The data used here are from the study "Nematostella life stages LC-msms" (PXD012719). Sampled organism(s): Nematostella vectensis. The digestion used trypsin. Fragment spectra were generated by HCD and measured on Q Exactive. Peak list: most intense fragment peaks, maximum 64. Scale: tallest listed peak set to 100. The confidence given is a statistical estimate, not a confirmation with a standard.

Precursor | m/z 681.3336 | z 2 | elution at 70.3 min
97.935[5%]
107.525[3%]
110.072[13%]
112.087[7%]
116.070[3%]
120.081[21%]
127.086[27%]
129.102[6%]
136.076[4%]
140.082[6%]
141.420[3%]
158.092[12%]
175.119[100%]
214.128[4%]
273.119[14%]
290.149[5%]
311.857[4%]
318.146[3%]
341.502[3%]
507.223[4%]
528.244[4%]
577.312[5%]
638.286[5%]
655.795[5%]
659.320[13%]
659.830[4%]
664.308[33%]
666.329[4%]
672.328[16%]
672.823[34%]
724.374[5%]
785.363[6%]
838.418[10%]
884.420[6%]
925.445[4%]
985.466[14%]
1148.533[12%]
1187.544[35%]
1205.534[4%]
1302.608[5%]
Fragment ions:
mz,ion
175.12,y1
1187.54,b9
672.82,p-NH3²⁺
120.08,imm F
672.33,p-H2O²⁺
273.12,y2-NH3
985.47,y8
158.09,y1-NH3
1148.53,y9
838.42,b6
112.09,imm R-NH3
884.42,y7
785.36,y6
577.31,b4
638.29,y5
724.37,b5
290.15,y2
925.45,b7
214.13,b1
507.22,y4-NH3
528.24,b8-NH3²⁺
136.08,imm Y
Peptide: (+57.02)-RYTVFNSFDR
Match confidence: very likely
Calculated monoisotopic mass: 1360.6524 Da
Error: +0.2 ppm
Bond coverage: 9 of 9
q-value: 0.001
Order not fixed by the main ion series: none